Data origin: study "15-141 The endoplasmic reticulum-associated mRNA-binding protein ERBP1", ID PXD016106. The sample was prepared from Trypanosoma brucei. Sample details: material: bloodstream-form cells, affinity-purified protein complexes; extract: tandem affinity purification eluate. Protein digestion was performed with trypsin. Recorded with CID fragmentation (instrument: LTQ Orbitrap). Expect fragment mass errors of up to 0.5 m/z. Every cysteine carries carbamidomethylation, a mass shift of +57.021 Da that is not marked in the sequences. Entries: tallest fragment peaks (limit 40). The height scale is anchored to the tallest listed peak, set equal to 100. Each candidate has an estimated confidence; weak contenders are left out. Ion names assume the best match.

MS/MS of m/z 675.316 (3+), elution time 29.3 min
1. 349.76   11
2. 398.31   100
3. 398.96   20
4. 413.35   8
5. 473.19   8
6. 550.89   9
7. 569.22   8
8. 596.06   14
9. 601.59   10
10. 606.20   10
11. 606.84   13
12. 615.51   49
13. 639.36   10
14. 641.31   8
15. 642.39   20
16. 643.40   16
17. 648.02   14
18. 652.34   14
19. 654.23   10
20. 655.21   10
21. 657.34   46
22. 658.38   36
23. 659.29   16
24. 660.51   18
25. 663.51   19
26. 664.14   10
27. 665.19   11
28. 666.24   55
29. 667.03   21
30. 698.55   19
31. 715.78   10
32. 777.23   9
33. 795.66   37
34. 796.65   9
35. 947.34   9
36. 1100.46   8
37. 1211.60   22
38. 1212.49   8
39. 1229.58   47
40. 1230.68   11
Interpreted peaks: {"601.59": "y5", "698.55": "y6 +P", "349.76": "y6^2", "795.66": "y7 +P", "398.31": "y7^2", "1100.46": "b10", "550.89": "b10^2", "1229.58": "b11 +E", "615.51": "b11^2", "664.14": "b12^2 +P", "413.35": "y3-18", "1211.60": "b11-18", "796.65": "y7 13C", "1212.49": "b11-18 13C", "1230.68": "b11 13C"}
Best hit: ENEEAARNDAEPPAVQQR (0.60); alternatively something unlisted (0.40)